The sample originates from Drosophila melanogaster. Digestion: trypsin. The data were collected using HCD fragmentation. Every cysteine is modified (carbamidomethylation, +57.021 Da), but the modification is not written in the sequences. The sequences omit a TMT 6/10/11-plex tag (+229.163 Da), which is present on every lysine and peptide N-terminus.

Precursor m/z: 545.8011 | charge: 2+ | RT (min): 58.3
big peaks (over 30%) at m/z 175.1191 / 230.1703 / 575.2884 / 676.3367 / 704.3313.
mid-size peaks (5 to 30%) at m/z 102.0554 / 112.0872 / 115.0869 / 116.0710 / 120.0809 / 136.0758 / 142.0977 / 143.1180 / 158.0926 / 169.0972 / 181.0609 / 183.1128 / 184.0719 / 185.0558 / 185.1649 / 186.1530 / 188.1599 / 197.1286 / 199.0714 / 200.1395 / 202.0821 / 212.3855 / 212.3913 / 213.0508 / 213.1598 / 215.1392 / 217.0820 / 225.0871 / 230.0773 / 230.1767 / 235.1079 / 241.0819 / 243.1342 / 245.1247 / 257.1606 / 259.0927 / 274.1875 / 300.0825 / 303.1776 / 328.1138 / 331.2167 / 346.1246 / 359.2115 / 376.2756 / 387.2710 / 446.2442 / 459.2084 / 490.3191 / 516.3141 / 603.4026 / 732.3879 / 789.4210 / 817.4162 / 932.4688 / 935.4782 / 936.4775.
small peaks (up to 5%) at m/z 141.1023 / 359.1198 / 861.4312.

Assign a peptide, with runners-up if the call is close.
ESEELVR (99%)

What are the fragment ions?
175.1191 [y(1)] | 704.3313 [b(4)] | 230.1703 [cleaved tag] | 575.2884 [b(3)] | 676.3367 [a(4)] | 158.0926 [y(1)-NH3] | 217.0820 [internal SE] | 346.1246 [internal SEE] | 102.0554 [Imm-E] | 359.2115 [b(1)] | 387.2710 [y(3)] | 732.3879 [y(6)] | 257.1606 [y(2)-NH3] | 516.3141 [y(4)] | 817.4162 [b(5)] | 446.2442 [b(2)] | 199.0714 [internal SE-H2O] | 112.0872 [Imm-R-NH3] | 241.0819 [internal EE-H2O] | 215.1392 [internal EL-CO] | 274.1875 [y(2)] | 789.4210 [a(5)] | 328.1138 [internal SEE-H2O] | 185.1649 [internal LV-CO] | 259.0927 [internal EE] | 243.1342 [internal EL] | 331.2167 [a(1)] | 213.1598 [internal LV] | 459.2084 [internal SEEL]

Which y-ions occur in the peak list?
y1, y2, y3, y4 and y6.

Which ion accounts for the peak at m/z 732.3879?
The peak at m/z 732.3879 is assigned to y(6), which represents the last 6 residues (SEELVR), charge 1+.

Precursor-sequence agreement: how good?
The deviation from the calculated m/z of 545.8007 is +0.7 ppm.

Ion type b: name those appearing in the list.
b1, b2, b3, b4 and b5.